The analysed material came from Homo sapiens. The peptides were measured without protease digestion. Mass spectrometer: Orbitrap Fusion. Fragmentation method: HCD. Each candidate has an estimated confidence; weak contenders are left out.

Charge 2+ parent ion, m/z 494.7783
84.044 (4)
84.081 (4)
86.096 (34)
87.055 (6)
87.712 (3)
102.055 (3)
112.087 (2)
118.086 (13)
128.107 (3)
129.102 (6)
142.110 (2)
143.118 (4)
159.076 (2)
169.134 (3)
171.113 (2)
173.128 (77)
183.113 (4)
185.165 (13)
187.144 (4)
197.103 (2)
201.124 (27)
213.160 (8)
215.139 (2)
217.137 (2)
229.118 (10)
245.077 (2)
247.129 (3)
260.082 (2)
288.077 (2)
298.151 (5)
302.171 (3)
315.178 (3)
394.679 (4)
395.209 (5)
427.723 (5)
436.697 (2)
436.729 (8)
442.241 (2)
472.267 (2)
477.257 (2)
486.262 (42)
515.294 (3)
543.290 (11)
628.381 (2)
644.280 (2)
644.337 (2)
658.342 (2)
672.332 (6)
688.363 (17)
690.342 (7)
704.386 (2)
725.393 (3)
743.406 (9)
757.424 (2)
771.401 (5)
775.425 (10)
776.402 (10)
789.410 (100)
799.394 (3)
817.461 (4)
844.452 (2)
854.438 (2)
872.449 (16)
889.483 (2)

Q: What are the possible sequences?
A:
#1 VLGKVMENV, fairly high

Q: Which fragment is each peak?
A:
84.044: imm. E-H2O
84.081: imm. K-NH3
86.096: imm. L/I
87.055: imm. N
102.055: imm. E
118.086: y1+
185.165: a2+
213.160: b2+
427.723: b8-NH3++
436.729: y8-NH3++
486.262: p-NH3++
628.381: b6+
757.424: b7+
776.402: y7+
854.438: b8-NH3+
872.449: y8-NH3+
889.483: y8+
Probably co-isolated: SLTGRLDEV, 2+, precursor 495.27. Ions: b2+ 201.124, y2+ 247.129, b3+ 302.171, b5+ 515.294, y6+ 688.363, b7+ 743.406, y7+ 789.410